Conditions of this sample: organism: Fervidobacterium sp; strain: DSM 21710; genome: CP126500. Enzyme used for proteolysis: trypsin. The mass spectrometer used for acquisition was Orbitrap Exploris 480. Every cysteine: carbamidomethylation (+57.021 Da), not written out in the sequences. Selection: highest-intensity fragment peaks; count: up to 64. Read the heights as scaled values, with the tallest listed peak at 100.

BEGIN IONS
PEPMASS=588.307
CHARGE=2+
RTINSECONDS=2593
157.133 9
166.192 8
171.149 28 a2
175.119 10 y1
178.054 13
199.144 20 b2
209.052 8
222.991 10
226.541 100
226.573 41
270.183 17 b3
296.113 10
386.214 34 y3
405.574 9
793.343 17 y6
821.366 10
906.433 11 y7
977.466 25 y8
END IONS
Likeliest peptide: VVAIEYDPNR (very strong, 99%)
Theoretical neutral mass: 1174.5982 Da; Explained intensity: 43%; Backbone bonds with an ion: 5 of 9